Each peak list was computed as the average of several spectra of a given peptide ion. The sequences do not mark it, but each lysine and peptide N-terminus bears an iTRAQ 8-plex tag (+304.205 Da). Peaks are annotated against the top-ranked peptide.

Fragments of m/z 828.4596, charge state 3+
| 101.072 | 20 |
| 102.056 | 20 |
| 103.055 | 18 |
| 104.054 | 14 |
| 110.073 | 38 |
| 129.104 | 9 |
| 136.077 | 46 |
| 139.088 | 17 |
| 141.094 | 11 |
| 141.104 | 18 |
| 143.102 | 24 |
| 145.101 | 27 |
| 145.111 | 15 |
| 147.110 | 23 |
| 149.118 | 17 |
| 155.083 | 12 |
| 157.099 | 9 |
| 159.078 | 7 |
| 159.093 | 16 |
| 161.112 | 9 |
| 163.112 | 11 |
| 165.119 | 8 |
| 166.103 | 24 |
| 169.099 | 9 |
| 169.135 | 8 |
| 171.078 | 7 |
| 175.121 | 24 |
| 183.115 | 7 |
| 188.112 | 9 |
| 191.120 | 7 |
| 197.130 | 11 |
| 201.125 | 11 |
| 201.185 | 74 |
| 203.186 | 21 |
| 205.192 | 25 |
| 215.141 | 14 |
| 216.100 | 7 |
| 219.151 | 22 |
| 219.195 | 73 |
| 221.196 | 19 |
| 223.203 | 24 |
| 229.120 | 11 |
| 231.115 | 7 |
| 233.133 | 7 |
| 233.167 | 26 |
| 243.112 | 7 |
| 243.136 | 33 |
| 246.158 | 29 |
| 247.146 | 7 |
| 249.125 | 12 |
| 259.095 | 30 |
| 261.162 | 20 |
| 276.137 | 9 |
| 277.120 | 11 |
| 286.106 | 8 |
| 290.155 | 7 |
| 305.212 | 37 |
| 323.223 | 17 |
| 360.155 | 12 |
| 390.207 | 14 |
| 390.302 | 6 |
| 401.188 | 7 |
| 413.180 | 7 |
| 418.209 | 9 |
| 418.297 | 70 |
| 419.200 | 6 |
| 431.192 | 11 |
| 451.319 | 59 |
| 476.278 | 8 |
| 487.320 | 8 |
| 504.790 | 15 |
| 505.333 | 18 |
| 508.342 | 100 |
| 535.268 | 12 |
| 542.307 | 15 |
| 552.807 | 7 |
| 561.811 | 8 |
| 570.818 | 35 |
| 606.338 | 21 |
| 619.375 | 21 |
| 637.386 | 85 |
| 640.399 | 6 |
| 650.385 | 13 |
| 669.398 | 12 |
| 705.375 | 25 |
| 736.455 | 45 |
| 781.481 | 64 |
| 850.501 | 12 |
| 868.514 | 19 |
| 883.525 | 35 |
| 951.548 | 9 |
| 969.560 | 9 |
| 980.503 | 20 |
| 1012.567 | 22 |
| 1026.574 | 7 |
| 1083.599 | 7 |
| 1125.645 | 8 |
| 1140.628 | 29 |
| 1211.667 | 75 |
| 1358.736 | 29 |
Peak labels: 451.32 (y1) | 508.34 (y2) | 637.39 (y3) | 736.46 (y4) | 883.53 (y5) | 1012.57 (y6) | 1125.65 (y7) | 418.30 (b1) | 505.33 (b2) | 781.48 (b4) | 868.51 (b5) | 969.56 (b6) | 1026.57 (b7) | 1083.60 (b8) | 1140.63 (b9) | 1211.67 (b10) | 1358.74 (b11) | 246.16 (y2-NH3++) | 619.38 (y3-H2O) | 487.32 (b2-H2O) | 650.39 (b3-H2O) | 850.50 (b5-H2O) | 951.55 (b6-H2O) | 390.30 (a1) | 640.40 (a3) | 159.08 (internal TG) | 183.12 (internal IS-H2O) | 201.13 (internal IS) | 215.14 (internal LE-CO) | 216.10 (internal TGG) | 219.15 (internal FV-CO) | 229.12 (internal VE) | 233.17 (internal FL-CO) | 243.11 (internal GGGA) | 243.14 (internal LE) | 247.15 (internal FV) | 249.13 (internal EF-CO) | 261.16 (internal FL) | 276.14 (internal GAF) | 277.12 (internal EF) | 390.21 (internal FLE) | 102.06 (imm E) | 136.08 (imm Y) | 305.21 (intact tag)
Proposed peptide: ISYISTGGGAFLEFVEGK
Confidence in the match: 0.99
Competing matches: none
Modified residues: only the fixed ones
Chemical formula: C101[13C]14H179N25[15N]2O33
Share of listed intensity explained: 54%
Backbone bonds with an ion: 16 of 17
Source protein: Phosphoglycerate kinase (pgk, P0A799)
Order not fixed by the main ion series: Y3-I4

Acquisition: Species: Escherichia coli. Peptide fragmentation: HCD.